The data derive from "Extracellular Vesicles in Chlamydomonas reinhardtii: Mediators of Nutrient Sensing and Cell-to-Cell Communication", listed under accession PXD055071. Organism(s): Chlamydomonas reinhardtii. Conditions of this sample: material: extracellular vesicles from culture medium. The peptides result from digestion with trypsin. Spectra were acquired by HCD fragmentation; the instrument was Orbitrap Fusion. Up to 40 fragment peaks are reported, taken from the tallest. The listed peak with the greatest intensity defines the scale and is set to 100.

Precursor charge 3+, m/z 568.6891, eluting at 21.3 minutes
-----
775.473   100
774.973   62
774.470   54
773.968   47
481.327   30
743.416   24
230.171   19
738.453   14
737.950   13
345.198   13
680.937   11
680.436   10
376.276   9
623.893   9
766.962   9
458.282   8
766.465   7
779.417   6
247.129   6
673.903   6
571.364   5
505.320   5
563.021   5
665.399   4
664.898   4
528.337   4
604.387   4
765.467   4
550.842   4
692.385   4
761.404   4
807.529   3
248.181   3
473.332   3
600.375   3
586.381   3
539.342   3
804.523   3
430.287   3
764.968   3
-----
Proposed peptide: (+229.16)-DILGDK(+229.16)VEK(+229.16) [99%]
Monoisotopic mass: 1703.0438 Da; Precursor error: +1.0 ppm; Share of listed intensity explained: 32%; Cleavages seen: 7 of 8; Measured neutral mass: 1703.045 Da; Order not fixed by the main ion series: G4-D5
What each peak is: y1 (376.28) | y2 (505.32) | y3 (604.39) | y4²⁺ (481.33) | y7²⁺ (623.89) | y8²⁺ (680.44) | b1 (345.20) | b2 (458.28) | b3 (571.36) | b5 (743.42) | b6²⁺ (550.84) | b7²⁺ (600.38) | b8²⁺ (664.90) | y3-H2O (586.38) | a2 (430.29) | tag ion (230.17) | b8²⁺ M+1 (665.40) | y8²⁺ M+1 (680.94)